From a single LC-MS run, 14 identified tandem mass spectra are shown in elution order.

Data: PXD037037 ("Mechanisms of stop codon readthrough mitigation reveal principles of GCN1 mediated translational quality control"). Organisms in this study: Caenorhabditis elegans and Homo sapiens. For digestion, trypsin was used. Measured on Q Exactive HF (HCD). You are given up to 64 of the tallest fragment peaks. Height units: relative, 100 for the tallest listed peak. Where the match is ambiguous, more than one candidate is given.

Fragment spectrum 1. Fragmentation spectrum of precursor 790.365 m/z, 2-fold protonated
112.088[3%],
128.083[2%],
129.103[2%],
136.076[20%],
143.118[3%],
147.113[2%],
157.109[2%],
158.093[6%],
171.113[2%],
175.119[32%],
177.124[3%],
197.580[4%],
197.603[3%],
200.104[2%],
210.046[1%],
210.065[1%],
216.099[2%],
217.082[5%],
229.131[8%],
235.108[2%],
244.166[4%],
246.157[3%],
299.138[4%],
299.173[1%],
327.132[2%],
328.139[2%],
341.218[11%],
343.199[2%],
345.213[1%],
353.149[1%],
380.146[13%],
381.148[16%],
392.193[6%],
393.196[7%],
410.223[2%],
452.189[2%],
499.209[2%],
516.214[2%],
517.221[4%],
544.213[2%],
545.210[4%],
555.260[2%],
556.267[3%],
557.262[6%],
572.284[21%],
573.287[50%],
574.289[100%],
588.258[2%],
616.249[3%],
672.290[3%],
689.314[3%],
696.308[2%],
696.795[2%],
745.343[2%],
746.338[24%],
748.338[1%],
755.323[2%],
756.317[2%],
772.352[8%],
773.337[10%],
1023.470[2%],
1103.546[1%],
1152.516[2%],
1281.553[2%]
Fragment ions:
147.113  y1 +K
244.166  y2 +P
341.218  y3 +P
1023.470  y9
1152.516  y10 +E
1281.553  y11 +E
171.113  b2 +VA
299.173  b3 +Q
557.262  b5 +EE
129.103  y1-H2O
696.308  y12-H2O^2
696.795  y12-NH3^2
143.118  a2
Proposed sequence: VAQEEEEEHSAPPK (prob. 0.90)

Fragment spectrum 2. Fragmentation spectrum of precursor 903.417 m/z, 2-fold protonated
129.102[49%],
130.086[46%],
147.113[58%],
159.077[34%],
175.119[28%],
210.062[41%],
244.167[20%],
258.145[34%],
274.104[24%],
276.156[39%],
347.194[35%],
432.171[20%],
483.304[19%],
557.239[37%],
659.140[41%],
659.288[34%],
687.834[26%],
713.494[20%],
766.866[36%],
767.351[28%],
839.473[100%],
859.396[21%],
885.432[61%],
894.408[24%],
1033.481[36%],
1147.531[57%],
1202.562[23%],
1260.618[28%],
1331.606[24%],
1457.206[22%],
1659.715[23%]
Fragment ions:
147.113  y1 +K
276.156  y2 +E
347.194  y3 +A
1033.481  y9
1147.531  y10 +N
1260.618  y11 +L
687.834  y12^2 +N
766.866  y14^2 +SA
159.077  b2 +SA
274.104  b3 +D
432.171  b5 +SA
659.288  b7 +NL
1202.562  b12
1331.606  b13 +E
1659.715  b16 +QAE
129.102  y1-H2O
130.086  y1-NH3
258.145  y2-H2O
894.408  parent-H2O^2
Proposed sequence: SADSANLNASRDEQAEK (prob. 0.99)

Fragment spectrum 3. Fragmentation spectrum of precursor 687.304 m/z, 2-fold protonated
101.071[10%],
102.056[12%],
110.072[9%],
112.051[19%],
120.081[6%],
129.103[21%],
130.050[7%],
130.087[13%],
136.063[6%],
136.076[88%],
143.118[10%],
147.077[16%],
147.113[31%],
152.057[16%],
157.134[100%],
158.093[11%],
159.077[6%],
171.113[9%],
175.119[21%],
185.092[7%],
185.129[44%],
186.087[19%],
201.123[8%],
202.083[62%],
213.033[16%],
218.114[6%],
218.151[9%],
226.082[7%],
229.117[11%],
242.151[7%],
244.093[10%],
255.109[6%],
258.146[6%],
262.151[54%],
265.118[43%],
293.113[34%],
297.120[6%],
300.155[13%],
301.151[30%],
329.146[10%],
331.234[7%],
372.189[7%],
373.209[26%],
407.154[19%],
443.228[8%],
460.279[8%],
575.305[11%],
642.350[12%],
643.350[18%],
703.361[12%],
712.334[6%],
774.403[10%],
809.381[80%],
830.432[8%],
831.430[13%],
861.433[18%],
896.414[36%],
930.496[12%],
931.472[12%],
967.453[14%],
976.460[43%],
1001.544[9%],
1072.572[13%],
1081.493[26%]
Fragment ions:
175.119  y1 +R
262.151  y2 +S
712.334  y6
809.381  y7 +P
896.414  y8 +S
967.453  y9 +A
1081.493  y10 +N
293.113  b2 +YE
407.154  b3 +N
158.093  y1-NH3
265.118  a2
102.056  immonium E
120.081  immonium F
136.076  immonium Y
Proposed sequence: YENASPSFTDSR (prob. 0.99)
Probable second peptide in the scan: SNVAAVTSPATPEK [z=2] - y1 147.113, b2 202.083, b3 301.151, b4 372.189, y3 373.209, b5 443.228, y6 642.350, y8 830.432

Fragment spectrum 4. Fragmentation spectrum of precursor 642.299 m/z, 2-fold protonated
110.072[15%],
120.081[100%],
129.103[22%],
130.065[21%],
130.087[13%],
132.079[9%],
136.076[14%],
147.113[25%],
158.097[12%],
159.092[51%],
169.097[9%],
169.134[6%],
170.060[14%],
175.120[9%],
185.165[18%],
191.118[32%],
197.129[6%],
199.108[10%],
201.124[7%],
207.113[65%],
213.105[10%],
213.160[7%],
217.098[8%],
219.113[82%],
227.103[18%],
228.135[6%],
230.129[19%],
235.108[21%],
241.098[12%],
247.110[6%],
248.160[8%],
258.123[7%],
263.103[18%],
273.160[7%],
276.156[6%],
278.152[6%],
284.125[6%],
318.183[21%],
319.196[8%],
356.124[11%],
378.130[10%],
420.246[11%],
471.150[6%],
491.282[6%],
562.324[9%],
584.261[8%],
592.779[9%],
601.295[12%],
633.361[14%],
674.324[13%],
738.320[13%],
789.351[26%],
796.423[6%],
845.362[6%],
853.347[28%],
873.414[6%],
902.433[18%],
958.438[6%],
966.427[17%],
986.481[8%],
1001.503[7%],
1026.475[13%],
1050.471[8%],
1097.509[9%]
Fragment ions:
147.113  y1 +K
248.160  y2 +T
319.196  y3 +A
420.246  y4 +T
491.282  y5 +A
562.324  y6 +A
633.361  y7 +A
796.423  y8 +Y
1026.475  y10 +DD
1097.509  y11 +A
258.123  b2 +WA
129.103  y1-H2O
130.087  y1-NH3
230.129  a2
136.076  immonium Y
159.092  immonium W
Proposed sequence: WADDYAAATATK (prob. 0.99)

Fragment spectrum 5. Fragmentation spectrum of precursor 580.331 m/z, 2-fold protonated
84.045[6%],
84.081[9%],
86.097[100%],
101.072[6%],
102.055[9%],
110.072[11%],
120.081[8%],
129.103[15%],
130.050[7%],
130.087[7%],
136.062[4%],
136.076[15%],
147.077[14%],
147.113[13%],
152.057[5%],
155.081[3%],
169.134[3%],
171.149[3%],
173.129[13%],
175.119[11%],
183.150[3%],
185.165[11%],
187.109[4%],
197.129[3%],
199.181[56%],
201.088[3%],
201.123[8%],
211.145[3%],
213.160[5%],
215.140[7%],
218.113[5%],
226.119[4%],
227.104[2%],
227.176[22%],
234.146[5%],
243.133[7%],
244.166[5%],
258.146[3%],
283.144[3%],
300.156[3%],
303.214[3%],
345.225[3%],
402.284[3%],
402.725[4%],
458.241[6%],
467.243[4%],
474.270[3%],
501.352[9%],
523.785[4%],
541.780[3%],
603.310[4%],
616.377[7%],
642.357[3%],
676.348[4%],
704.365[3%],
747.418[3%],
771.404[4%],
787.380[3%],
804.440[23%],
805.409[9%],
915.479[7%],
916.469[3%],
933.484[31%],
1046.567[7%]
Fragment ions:
147.113  y1 +K
303.214  y2 +R
402.284  y3 +V
501.352  y4 +V
616.377  y5 +D
747.418  y6 +M
804.440  y7 +G
402.725  y7^2
933.484  y8 +E
467.243  y8^2
1046.567  y9 +L
523.785  y9^2
227.176  b2 +IL
129.103  y1-H2O
130.087  y1-NH3
915.479  y8-H2O
458.241  y8-H2O^2
199.181  a2
215.140  int LE-CO
243.133  int LE
300.156  int LEG
84.045  immonium E-H2O
84.081  immonium K-NH3
86.097  immonium L/I
102.055  immonium E
Proposed sequence: ILEGMDVVRK (prob. 0.99)

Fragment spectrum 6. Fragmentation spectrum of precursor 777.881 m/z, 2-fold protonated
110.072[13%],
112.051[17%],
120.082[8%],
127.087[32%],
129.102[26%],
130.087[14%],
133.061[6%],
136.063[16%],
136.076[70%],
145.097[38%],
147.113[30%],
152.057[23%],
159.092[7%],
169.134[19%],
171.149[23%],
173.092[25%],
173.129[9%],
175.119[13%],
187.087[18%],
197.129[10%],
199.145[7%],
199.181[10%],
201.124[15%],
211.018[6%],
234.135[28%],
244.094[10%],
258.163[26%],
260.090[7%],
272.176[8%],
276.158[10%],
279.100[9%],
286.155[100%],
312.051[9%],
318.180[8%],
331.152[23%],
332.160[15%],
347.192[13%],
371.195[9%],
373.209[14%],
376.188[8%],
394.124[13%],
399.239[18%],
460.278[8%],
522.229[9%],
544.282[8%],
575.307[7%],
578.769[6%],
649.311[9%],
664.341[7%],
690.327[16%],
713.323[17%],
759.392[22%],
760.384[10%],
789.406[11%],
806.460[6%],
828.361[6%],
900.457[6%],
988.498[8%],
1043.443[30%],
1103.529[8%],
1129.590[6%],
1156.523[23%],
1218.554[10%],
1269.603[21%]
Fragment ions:
147.113  y1 +K
713.323  y6
1043.443  y9 +SQD
522.229  y9^2
1156.523  y10 +I
578.769  y10^2
1269.603  y11 +I
286.155  b2 +VW
399.239  b3 +I
129.102  y1-H2O
130.087  y1-NH3
258.163  a2
110.072  immonium H
159.092  immonium W
Proposed sequence: VWIISQDHQDADK (prob. 0.99)

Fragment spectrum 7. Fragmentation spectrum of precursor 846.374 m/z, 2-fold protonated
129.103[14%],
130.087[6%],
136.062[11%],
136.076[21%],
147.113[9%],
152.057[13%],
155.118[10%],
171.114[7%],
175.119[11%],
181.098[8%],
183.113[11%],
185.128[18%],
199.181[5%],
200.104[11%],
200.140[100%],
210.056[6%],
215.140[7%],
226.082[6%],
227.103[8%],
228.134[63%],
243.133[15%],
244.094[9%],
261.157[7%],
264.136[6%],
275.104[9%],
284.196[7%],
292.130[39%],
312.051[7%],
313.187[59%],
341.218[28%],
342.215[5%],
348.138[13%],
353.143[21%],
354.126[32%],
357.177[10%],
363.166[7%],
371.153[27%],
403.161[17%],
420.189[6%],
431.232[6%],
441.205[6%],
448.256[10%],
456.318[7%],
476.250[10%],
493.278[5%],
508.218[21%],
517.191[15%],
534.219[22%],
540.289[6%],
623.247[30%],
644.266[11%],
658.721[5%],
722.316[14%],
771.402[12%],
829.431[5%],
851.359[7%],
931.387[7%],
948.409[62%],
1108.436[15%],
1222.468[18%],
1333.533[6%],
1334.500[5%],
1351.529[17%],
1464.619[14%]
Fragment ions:
147.113  y1 +K
261.157  y2 +N
508.218  y4 +C(cam)S
623.247  y5 +D
722.316  y6 +V
851.359  y7 +E
948.409  y8 +P
1108.436  y9 +C(cam)
1351.529  y11 +EN
1464.619  y12 +L
228.134  b2 +NI
341.218  b3 +L
129.103  y1-H2O
130.087  y1-NH3
931.387  y8-NH3
1333.533  y11-H2O
1334.500  y11-NH3
200.140  a2
215.140  int LE-CO
226.082  int EN-H2O
227.103  int PE
243.133  int LE
244.094  int EN
357.177  int LEN
Proposed sequence: NILENC(cam)PEVDC(cam)SNK (prob. 0.99)

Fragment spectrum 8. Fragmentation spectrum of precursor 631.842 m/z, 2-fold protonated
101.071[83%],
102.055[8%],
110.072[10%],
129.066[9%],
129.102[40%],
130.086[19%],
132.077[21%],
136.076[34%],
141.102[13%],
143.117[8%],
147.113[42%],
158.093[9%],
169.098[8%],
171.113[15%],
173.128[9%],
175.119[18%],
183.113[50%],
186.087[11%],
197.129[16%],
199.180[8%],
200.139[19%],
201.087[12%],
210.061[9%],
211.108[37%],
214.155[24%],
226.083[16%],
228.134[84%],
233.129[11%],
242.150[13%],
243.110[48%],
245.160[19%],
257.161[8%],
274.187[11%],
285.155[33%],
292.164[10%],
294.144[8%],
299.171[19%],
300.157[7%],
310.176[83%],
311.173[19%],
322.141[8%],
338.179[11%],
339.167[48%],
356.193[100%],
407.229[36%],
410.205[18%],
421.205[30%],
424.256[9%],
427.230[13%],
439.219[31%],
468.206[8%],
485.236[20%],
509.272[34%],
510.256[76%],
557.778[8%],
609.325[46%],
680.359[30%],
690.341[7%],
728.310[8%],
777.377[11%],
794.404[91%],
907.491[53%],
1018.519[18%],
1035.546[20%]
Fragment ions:
147.113  y1 +K
310.176  y2 +Y
439.219  y3 +E
510.256  y4 +A
609.325  y5 +V
680.359  y6 +A
794.404  y7 +N
907.491  y8 +I
1035.546  y9 +Q
228.134  b2 +LN
356.193  b3 +Q
129.102  y1-H2O
130.086  y1-NH3
292.164  y2-H2O
421.205  y3-H2O
777.377  y7-NH3
1018.519  y9-NH3
509.272  y9-H2O^2
211.108  b2-NH3
338.179  b3-H2O
339.167  b3-NH3
200.139  a2
143.117  int AV-CO
158.093  int NA-CO
171.113  int AV
186.087  int NA
201.087  int AE
214.155  int QI-CO
242.150  int QI
243.110  int NQ
285.155  int NAV
299.171  int INA
300.157  int VAE
427.230  int QINA
101.071  immonium Q
102.055  immonium E
136.076  immonium Y
Proposed sequence: LNQINAVAEYK (prob. 0.99)

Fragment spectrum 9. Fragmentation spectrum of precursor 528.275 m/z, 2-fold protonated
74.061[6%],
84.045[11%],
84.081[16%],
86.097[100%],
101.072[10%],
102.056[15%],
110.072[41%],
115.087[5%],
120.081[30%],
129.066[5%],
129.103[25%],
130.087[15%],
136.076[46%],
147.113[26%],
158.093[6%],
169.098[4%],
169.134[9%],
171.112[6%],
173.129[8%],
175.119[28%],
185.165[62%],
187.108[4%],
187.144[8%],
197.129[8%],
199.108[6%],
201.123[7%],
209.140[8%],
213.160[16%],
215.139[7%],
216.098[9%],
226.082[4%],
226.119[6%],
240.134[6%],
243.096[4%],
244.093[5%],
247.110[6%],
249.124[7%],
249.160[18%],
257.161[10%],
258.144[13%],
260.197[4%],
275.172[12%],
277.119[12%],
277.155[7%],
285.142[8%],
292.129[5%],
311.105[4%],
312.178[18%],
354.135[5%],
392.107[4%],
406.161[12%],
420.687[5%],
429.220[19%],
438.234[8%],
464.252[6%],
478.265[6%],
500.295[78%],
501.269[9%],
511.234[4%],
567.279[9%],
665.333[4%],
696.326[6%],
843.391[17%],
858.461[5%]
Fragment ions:
147.113  y1 +K
275.172  y2 +Q
438.234  y3 +Y
567.279  y4 +E
696.326  y5 +E
843.391  y6 +F
213.160  b2 +LV
129.103  y1-H2O
130.087  y1-NH3
257.161  y2-H2O
258.144  y2-NH3
185.165  a2
249.124  int FE-CO
277.119  int FE
292.129  int YQ
406.161  int FEE
84.045  immonium E-H2O
84.081  immonium K-NH3
86.097  immonium L/I
101.072  immonium Q
102.056  immonium E
120.081  immonium F
136.076  immonium Y
Proposed sequence: LVFEEYQK (prob. 0.99)

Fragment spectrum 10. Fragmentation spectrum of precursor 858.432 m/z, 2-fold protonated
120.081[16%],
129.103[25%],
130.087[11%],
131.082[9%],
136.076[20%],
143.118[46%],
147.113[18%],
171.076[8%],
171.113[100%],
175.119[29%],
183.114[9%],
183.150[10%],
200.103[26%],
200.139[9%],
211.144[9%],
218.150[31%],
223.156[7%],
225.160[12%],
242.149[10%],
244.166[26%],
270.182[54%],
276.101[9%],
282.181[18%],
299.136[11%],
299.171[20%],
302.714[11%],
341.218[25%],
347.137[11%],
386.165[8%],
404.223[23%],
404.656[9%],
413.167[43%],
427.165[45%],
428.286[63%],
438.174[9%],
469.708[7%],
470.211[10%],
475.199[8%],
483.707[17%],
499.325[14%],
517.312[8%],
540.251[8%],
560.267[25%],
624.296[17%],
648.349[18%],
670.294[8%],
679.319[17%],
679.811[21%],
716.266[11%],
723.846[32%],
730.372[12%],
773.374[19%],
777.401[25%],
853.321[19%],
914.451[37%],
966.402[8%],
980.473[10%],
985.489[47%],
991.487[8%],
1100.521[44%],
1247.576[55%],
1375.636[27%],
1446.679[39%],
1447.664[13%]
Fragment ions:
175.119  y1 +R
404.223  y3 +TQ
517.312  y4 +I
648.349  y5 +M
777.401  y6 +E
914.451  y7 +H
985.489  y8 +A
1100.521  y9 +D
1247.576  y10 +F
624.296  y10^2
1375.636  y11 +Q
1446.679  y12 +A
723.846  y12^2
773.374  y13^2 +V
171.113  b2 +AV
270.182  b3 +V
341.218  b4 +A
679.319  y11-H2O^2
679.811  y11-NH3^2
143.118  a2
200.103  int AQ
299.171  int VAQ
120.081  immonium F
Proposed sequence: AVVAQFDAHEMITQR (prob. 0.99)

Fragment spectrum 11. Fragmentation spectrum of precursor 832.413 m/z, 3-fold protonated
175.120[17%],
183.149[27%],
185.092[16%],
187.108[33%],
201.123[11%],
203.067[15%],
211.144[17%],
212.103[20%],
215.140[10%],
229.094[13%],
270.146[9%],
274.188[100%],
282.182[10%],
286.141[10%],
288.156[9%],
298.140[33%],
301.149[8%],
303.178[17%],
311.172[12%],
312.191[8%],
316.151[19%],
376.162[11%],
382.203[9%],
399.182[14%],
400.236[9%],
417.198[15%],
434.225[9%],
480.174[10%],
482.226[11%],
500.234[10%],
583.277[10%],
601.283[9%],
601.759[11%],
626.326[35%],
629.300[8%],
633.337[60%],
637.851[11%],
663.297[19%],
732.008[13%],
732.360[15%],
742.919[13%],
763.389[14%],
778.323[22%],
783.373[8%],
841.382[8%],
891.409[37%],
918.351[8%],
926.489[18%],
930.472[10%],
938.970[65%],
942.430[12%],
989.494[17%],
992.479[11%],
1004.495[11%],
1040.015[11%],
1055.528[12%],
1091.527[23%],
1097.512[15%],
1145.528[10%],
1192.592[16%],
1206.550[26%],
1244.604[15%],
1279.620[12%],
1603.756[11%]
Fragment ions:
175.120  y1 +R
274.188  y2 +V
633.337  y5 +PFD
926.489  y8 +GHV
1055.528  y9 +E
1192.592  y10 +H
1279.620  y11 +S
783.373  y14^2 +TNA
938.970  y17^2 +PIT
989.494  y18^2 +T
1040.015  y19^2 +T
203.067  b2 +DS
316.151  b3 +L
417.198  b4 +T
930.472  b9
298.140  b3-H2O
500.234  b5-H2O
601.283  b6-H2O
288.156  a3
183.149  int PI-CO
201.123  int SL
211.144  int PI
215.140  int LT
312.191  int TPI
Proposed sequence: DSLTTTPITTNASHEGHVPFDVR (prob. 0.99)

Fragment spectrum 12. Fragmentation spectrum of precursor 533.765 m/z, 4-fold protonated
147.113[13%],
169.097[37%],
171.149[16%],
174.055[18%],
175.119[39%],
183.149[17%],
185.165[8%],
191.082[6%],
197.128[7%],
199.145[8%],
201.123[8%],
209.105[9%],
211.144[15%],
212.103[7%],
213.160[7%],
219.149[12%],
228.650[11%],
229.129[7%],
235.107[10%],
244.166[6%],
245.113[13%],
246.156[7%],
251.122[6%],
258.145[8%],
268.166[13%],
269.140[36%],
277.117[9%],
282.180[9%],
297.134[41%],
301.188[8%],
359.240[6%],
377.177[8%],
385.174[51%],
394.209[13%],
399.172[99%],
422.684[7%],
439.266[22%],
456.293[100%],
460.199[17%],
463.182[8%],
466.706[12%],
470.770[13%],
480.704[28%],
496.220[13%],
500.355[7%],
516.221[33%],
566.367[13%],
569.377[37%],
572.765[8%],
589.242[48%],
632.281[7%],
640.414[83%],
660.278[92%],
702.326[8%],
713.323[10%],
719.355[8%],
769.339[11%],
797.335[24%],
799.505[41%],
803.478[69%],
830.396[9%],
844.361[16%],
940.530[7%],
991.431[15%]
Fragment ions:
147.113  y1 +K
713.323  y6
844.361  y7 +M
422.684  y7^2
991.431  y8 +F
496.220  y8^2
702.326  b6
830.396  b7 +Q
258.145  y2-H2O
Proposed sequence: KIDTEDQLVVFMENHGEK (prob. 0.90)

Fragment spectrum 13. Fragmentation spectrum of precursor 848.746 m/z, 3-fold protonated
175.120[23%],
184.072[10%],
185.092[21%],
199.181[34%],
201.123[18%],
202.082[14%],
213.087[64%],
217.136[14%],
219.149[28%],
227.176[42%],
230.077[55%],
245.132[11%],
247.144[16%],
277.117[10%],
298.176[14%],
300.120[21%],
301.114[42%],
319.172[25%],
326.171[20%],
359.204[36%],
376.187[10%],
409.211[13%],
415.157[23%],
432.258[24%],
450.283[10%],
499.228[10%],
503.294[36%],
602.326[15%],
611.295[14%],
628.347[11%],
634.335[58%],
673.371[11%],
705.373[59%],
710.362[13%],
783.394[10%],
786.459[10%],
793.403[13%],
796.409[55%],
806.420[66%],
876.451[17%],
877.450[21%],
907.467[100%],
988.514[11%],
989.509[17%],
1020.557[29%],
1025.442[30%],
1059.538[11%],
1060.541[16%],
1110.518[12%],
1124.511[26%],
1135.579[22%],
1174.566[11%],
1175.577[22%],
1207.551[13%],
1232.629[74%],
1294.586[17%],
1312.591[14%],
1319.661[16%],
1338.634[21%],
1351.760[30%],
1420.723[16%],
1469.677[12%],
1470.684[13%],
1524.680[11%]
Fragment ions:
175.120  y1 +R
319.172  y3 +SG
432.258  y4 +I
503.294  y5 +A
634.335  y6 +M
705.373  y7 +A
806.420  y8 +T
907.467  y9 +T
1020.557  y10 +I
1135.579  y11 +D
1232.629  y12 +P
1319.661  y13 +S
1420.723  y14 +T
230.077  b2 +ND
301.114  b3 +A
415.157  b4 +N
1025.442  b10
1124.511  b11 +V
1312.591  b13 +TS
1524.680  b15 +PD
1207.551  b12-H2O
1294.586  b13-H2O
202.082  a2
185.092  int SP
201.123  int VT
213.087  int PD
219.149  int FV-CO
247.144  int FV
300.120  int SPD
326.171  int PDI
611.295  int PATHGF
Proposed sequence: NDANPATHGFVTSPDITTAMAISGR (prob. 0.99)

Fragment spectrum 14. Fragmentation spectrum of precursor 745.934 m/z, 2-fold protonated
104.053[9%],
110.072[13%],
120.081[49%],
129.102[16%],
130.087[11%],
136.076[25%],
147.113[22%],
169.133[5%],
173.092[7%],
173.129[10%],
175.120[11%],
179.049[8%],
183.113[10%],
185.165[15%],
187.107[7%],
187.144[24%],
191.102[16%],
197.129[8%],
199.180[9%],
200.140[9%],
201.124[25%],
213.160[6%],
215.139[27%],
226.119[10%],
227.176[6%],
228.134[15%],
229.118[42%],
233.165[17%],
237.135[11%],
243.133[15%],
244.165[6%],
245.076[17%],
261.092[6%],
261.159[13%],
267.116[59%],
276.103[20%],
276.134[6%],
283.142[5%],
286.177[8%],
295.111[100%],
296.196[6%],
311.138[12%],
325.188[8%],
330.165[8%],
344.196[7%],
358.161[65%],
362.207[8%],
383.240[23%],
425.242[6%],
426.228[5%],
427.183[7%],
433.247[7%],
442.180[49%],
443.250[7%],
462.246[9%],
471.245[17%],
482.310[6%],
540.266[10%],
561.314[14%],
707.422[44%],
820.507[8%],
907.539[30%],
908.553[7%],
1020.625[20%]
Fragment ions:
147.113  y1 +K
383.240  y3 +HV
482.310  y4 +V
707.422  y6 +PQ
820.507  y7 +L
907.539  y8 +S
1020.625  y9 +L
229.118  b2 +LD
358.161  b3 +E
471.245  b4 +L
129.102  y1-H2O
130.087  y1-NH3
201.124  a2
330.165  a3
443.250  a4
325.188  int PQV
462.246  int PQVH
561.314  int PQVHV
110.072  immonium H
Proposed sequence: LDELLSLPQVHVK (prob. 0.99)